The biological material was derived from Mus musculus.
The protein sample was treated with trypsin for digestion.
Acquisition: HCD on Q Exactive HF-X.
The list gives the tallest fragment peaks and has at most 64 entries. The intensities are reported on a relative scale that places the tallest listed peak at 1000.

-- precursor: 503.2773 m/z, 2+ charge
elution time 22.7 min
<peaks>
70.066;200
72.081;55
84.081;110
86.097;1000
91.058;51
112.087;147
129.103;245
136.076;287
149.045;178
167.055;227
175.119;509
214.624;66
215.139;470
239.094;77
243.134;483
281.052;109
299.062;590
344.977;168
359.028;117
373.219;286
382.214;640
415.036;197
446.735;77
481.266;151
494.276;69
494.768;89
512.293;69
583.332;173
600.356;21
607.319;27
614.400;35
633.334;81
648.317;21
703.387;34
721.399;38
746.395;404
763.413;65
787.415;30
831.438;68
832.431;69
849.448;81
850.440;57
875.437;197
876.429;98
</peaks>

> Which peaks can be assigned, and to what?
y1 +R 175.119, y3 +PT 373.219, y5 +AR 600.356, y6 2+ +Y 382.214, y7 2+ +E 446.735, b2 +IE 243.134, b5 +YAR 633.334, b7 +PT 831.438, y4-NH3 512.293, y5-NH3 583.332, y6-NH3 746.395, y7-NH3 875.437, a2 215.139, precursor-H2O 2+ 494.276, precursor-NH3 2+ 494.768, immonium P 70.066, immonium L/I 86.097, immonium R-NH3 112.087, immonium Y 136.076

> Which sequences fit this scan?
#1 IEYARPTR - high

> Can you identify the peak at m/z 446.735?
Peak at m/z 446.735, assigned y7 2+: the last 7 residues (EYARPTR), charge 2+.

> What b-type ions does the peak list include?
b2, b5 and b7.